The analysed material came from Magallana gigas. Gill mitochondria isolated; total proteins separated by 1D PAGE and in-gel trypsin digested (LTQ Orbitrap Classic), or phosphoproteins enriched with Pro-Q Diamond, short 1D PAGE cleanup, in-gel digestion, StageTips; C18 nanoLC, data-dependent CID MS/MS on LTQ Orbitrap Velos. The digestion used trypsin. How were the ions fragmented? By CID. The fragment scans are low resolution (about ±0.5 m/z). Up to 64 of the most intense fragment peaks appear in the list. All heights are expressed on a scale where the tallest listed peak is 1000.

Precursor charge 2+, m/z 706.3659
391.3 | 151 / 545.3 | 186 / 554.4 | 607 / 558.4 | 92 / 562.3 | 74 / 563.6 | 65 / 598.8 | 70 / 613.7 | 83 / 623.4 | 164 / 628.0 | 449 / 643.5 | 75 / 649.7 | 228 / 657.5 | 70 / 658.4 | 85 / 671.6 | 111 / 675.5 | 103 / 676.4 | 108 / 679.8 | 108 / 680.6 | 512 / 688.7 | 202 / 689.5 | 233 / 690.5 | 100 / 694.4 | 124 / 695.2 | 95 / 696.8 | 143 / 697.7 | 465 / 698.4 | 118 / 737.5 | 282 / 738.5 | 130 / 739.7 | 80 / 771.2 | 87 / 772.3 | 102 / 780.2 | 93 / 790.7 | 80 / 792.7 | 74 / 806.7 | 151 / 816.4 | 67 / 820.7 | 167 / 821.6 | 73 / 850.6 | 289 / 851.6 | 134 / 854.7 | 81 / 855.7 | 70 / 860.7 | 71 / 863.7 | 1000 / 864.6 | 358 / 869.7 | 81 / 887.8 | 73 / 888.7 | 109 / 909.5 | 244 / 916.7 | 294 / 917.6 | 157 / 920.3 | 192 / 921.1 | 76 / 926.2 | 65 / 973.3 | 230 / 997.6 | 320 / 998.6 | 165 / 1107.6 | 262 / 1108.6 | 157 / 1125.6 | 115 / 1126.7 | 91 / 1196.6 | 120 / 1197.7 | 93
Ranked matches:
1. TNAQFLNDFITK - 0.99
Mods: none
Calculated mass: 1410.7143 Da
Matched intensity: 32%
Bond coverage: 6 of 11
Measured neutral mass: 1410.717 Da
Order not shown by the fragments: T1-N2, D8-K12
Annotated peaks: y9-H2O++ at 554.4, precursor-H2O++ at 697.7, y8 at 997.6, y7 at 850.6, y6 at 737.5, b5-NH3 at 545.3, y8 13C at 998.6, y5 at 623.4, y7 13C at 851.6, y6 13C at 738.5, y10 at 1196.6, y9 at 1125.6, b6 at 675.5, y10 13C at 1197.7, y9 13C at 1126.7, b6-NH3 at 658.4, b5 at 562.3, y10++ at 598.8, b6-H2O at 657.5